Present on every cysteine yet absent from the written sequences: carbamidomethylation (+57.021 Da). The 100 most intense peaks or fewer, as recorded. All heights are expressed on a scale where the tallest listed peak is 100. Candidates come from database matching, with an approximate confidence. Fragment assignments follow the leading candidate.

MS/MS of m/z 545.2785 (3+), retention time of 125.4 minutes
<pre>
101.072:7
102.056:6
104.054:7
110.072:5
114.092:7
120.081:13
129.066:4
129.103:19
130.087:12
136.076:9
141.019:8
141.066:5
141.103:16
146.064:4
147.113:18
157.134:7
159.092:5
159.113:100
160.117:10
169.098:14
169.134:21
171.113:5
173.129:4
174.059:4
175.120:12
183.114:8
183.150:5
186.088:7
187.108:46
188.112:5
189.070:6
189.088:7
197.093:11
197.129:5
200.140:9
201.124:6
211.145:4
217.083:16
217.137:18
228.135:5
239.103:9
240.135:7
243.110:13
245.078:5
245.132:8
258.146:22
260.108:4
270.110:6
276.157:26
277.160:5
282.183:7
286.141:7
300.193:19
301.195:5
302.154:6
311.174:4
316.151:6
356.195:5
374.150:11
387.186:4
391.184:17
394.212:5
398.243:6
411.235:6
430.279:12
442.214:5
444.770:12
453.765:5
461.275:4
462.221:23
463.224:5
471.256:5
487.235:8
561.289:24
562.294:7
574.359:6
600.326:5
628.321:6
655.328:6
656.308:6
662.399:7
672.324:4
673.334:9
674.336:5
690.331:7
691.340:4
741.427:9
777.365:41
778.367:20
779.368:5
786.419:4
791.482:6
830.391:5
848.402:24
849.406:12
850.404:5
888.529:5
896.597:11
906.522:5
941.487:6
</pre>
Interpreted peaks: 101.072 is int. GA-CO, 102.056 is imm(E), 104.054 is imm(M), 129.066 is int. GA, 129.103 is y1-H2O, 130.087 is y1-NH3, 147.113 is y1, 159.113 is a2, 160.117 is a2 13C, 169.098 is b2-H2O, 171.113 is int. VA, 186.088 is int. AN, 187.108 is b2, 188.112 is b2 13C, 189.070 is int. MG, 189.088 is int. SE-CO, 200.140 is int. NI-CO, 217.083 is int. SE, 217.137 is int. LM-CO, 228.135 is int. NI, 243.110 is int. GAN, 245.078 is int. DE, 245.132 is int. LM, 258.146 is y2-H2O, 260.108 is int. MGA, 276.157 is y2, 277.160 is y2 13C, 282.183 is b3-H2O, 286.141 is int. VAD, 300.193 is b3, 301.195 is b3 13C, 302.154 is int. LMG, 316.151 is int. SEV, 356.195 is int. GANI, 374.150 is int. MGAN, 387.186 is int. ASEV, 391.184 is y3, 462.221 is y4, 463.224 is y4 13C, 561.289 is y5, 562.294 is y5 13C, 655.328 is b7-H2O, 656.308 is b7-NH3, 672.324 is y6-H2O, 673.334 is b7, 674.336 is b7 13C, 690.331 is y6, 691.340 is y6 13C, 777.365 is y7, 778.367 is y7 13C, 779.368 is y7 13C2, 786.419 is b8, 830.391 is y8-H2O, 848.402 is y8, 849.406 is y8 13C, 850.404 is y8 13C2
First choice: SVLMGANIASEVADEK (prob. 99%)
Modified residues: none; Molecular formula: C68H116N18O26S; Monoisotopic mass: 1632.8029 Da; Mass error: +6.6 ppm; Intensity explained: 69%; Bonds covered: 11 of 15; From protein: Glycerol-3-phosphate dehydrogenase [NAD(+)], cytoplasmic (GPD1, P21695); Residues: 145-160; Organism: Homo sapiens; Measured neutral mass: 1632.814 Da; Order taken from the database: S1-V2, M4-N7

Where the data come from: Sample species: Homo sapiens. Recorded for this sample: method: Q Exactive, LC-MS/MS. The experiment used HCD for fragmentation.